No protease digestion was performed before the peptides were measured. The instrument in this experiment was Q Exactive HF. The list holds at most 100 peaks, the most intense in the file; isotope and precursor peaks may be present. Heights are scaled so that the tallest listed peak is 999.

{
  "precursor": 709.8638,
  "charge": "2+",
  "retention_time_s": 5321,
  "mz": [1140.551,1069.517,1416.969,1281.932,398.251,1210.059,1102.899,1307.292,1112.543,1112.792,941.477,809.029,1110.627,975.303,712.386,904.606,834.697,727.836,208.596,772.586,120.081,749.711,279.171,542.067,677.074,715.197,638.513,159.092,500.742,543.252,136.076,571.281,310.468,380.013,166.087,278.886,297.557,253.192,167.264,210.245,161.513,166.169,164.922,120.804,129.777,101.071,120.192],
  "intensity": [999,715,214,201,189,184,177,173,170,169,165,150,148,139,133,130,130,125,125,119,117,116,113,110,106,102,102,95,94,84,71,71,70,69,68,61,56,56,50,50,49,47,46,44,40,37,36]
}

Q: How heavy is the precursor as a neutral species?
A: (m/z − 1.00728) × 2 = 1417.713 Da.

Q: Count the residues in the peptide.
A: A total of 11 residues.

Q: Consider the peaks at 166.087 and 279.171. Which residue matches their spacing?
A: The peaks are 113.084 apart, matching leucine or isoleucine (L/I) with residue mass 113.084.

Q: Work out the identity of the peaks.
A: y(1) +F at 166.087, y(2) +L at 279.171, b(3) +RQI at 398.251, b(5) +WQ at 712.386, b(8) +DNQ at 1069.517, b(9) +A at 1140.551, immonium Q at 101.071, immonium F at 120.081, immonium W at 159.092

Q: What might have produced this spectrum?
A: RQIWQDNQALF
ID confidence: almost certain, 99%

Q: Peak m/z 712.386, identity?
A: At m/z 712.386: b(5), corresponding to the first 5 residues (RQIWQ), charge 1+.